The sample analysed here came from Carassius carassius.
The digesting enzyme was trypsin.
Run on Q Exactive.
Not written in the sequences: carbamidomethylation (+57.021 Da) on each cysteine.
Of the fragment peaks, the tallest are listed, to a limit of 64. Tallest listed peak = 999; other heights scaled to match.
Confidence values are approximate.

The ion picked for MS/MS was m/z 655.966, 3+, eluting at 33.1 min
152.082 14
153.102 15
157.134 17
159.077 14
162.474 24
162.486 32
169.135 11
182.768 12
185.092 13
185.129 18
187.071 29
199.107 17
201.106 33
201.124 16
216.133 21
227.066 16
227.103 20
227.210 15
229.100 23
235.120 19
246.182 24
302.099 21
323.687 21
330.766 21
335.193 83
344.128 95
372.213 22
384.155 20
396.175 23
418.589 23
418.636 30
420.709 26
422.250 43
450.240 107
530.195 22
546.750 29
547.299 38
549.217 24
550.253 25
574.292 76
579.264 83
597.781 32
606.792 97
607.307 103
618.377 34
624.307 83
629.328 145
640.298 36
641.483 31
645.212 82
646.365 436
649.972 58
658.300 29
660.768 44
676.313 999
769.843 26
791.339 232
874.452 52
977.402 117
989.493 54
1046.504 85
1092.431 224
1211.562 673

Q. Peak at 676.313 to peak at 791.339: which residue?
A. Here the gap is 115.026, a match for aspartate (D) with its residue mass of 115.027.

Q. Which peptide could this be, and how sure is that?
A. LAQHPVPMDGEDPEDSTK, secure

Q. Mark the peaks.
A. 335.193 y3, 579.264 y5, 676.313 y6, 791.339 y7, 396.175 y7^2, 977.402 y9, 1092.431 y10, 660.768 y12^2, 185.129 b2, 450.240 b4, 547.299 b5, 646.365 b6, 323.687 b6^2, 372.213 b7^2, 874.452 b8, 989.493 b9, 1046.504 b10, 658.300 y6-H2O, 629.328 b6-NH3, 157.134 a2, 422.250 a4, 649.972 prec-H2O^3, 159.077 int GE-CO, 187.071 int GE, 199.107 int PE-CO, 201.106 int PM-CO, 227.103 int PE, 229.100 int PM, 235.120 int HP, 302.099 int DGE, 344.128 int PMD

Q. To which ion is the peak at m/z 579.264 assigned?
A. m/z 579.264, ion y5, the last 5 residues (EDSTK), charge 1+.

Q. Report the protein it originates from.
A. Zinc finger protein 16-like (LOC113076525, A0A6P6N7H7, Carassius auratus), residues 169 to 186.

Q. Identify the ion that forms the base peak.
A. m/z 676.313 represents y6, namely the last 6 residues (PEDSTK), charge 1+.